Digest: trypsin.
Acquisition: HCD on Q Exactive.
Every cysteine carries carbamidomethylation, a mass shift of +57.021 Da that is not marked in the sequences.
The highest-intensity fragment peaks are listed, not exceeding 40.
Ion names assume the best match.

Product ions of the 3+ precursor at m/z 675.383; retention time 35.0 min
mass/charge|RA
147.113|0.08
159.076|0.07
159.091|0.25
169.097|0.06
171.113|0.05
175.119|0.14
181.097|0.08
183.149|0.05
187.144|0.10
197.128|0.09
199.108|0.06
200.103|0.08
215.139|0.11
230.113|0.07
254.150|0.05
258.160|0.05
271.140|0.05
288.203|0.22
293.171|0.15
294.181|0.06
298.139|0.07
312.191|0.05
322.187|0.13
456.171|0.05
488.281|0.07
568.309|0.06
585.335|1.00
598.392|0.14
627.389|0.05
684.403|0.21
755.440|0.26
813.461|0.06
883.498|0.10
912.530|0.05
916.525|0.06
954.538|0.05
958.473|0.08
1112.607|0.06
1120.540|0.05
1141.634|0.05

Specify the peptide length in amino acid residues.
Residues: 19.

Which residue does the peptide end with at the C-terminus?
The residue is arginine (R).

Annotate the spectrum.
int(GT) (159.076), imm(W) (159.091), int(PA) (169.097), int(AV) (171.113), y1 (175.119), int(TI-28) (187.144), int(VP) (197.128), int(AQ) (200.103), int(TI) (215.139), int(SAA) (230.113), int(AAQ) (271.140), y2 (288.203), y5^2 (293.171), int(PAE) (298.139), y4 (488.281), y5-17 (568.309), y5 (585.335), y6 (684.403), y7 (755.440), b7 (813.461), y8 (883.498), b8 (912.530), y9 (954.538), y11 (1112.607), b11 (1141.634)

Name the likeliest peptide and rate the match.
1) VKGTIQWVSAAQAVPAEIR (high, 99%)

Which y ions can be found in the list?
y1, y2, y4, y5, y6, y7, y8, y9 and y11.

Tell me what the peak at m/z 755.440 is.
m/z 755.440, ion y7, the last 7 residues (AVPAEIR), charge 1+.

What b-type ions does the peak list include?
b7, b8 and b11.

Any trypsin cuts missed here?
1 missed: after K2.